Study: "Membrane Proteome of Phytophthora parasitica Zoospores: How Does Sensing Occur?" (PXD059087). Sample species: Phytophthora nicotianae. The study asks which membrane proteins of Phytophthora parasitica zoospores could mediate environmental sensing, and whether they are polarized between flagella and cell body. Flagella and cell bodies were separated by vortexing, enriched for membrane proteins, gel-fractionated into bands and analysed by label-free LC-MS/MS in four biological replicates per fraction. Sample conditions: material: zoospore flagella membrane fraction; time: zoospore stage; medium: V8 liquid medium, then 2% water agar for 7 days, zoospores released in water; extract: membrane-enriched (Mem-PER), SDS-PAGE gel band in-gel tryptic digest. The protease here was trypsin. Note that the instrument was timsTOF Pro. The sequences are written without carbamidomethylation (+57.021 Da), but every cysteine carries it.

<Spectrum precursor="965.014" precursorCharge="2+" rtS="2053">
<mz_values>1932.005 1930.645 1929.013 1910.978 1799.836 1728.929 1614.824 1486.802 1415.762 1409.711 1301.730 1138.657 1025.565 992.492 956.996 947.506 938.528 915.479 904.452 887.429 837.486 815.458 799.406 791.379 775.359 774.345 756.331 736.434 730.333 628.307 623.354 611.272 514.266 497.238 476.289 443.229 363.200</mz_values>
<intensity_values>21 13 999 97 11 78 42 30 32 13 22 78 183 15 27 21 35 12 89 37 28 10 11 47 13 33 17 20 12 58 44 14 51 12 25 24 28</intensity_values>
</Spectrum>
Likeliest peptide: VTNQANYISTTLFLSTR 0.99
Modifications: none
Formula: C85H137N23O28
Matched intensity: 88%
Interpreted peaks:
y3 363.200
b4 443.229
y4 476.289
b5-NH3 497.238
b5 514.266
b6-NH3 611.272
y5 623.354
b6 628.307
y6 736.434
b7-NH3 774.345
b7 791.379
y14-NH3 2+ 799.406
y7 837.486
b8-NH3 887.429
b8 904.452
y16 2+ 915.479
y8 938.528
y9 1025.565
y10 1138.657
y11 1301.730
y12 1415.762
y13 1486.802
y14 1614.824
y15 1728.929
parent 1929.013